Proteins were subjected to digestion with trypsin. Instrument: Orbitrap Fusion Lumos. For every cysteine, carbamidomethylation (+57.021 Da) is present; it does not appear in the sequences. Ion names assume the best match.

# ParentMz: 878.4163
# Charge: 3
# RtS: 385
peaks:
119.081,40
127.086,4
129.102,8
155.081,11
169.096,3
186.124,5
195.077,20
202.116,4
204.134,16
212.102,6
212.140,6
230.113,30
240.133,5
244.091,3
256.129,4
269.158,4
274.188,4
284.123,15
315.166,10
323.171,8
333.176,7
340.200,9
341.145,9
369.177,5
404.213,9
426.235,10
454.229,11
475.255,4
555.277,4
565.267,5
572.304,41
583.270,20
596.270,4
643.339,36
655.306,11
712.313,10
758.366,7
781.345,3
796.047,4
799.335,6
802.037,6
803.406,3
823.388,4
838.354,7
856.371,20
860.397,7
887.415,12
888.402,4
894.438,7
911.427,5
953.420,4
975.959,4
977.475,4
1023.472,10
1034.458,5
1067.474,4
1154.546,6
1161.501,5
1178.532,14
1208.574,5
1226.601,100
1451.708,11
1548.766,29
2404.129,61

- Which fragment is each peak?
  y2 +GK (204.134) | y3 +E (333.176) | y4 +A (404.213) | y5 +A (475.255) | y6 +P (572.304) | y7 +A (643.339) | y8 +D (758.366) | y9 +E (887.415) | y13 (1226.601) | y15 +PQ (1451.708) | y16 +P (1548.766) | y17^2 +G (803.406) | y19^2 +ES (911.427) | y20^2 +E (975.959) | y25 (2404.129) | b2 +TQ (230.113) | y1-H2O (129.102) | y2-H2O (186.124) | y3-H2O (315.166) | y6-NH3 (555.277) | y13-H2O (1208.574) | b2-H2O (212.102) | b11-H2O (1067.474) | a2 (202.116) | internal PG-CO (127.086) | internal PG (155.081) | internal AP (169.096) | internal APA (240.133) | internal GEG (244.091) | internal PGE (284.123) | internal PPQ (323.171) | internal PGGK (340.200) | internal PGEG (341.145) | internal PAAE (369.177) | internal PGEGL (454.229) | internal PGEGLE (583.270)

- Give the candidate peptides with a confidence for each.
  #1 TQPGEGLEESGPPQPGGKEDAPAAEGK: confident

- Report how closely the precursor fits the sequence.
  The m/z should be 878.4157 in theory, so the error is +0.7 ppm.